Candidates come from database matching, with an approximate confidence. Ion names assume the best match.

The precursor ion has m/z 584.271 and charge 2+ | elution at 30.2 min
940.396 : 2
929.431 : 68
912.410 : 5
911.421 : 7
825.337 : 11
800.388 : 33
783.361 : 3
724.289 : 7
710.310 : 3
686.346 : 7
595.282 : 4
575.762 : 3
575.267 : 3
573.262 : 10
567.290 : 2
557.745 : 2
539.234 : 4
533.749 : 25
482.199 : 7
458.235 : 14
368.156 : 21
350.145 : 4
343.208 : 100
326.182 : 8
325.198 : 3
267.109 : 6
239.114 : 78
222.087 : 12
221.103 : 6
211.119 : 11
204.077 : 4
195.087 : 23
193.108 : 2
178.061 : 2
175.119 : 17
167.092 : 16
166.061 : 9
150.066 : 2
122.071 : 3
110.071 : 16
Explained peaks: 110.071 [H immonium], 175.119 [y1], 211.119 [a2], 221.103 [b2-H2O], 239.114 [b2], 267.109 [internal HE], 325.198 [y3-H2O], 326.182 [y3-NH3], 343.208 [y3], 350.145 [b3-H2O], 368.156 [b3], 458.235 [y4], 482.199 [b4], 533.749 [y9++], 567.290 [a5], 573.262 [y5], 575.267 [precursor-H2O++], 575.762 [precursor-NH3++], 595.282 [b5], 686.346 [y6], 710.310 [b6], 783.361 [y7-NH3], 800.388 [y7], 825.337 [b7], 911.421 [y8-H2O], 912.410 [y8-NH3], 929.431 [y8]
ID: THENIDDPAR (confidence 99%)
Cleavages seen: 8 of 9
Measured neutral mass: 1166.527 Da
Stretches of unproven order: P8-A9

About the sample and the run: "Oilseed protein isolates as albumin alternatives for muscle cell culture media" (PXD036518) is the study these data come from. The sample: organism: Brassica napus; material: rapeseed protein isolate; extract: alkaline extraction, acid precipitation, soluble at pH 7.2, ultrafiltration 3 kDa. Proteins were digested with trypsin. Fragment spectra were generated by HCD and measured on Orbitrap Exploris 480.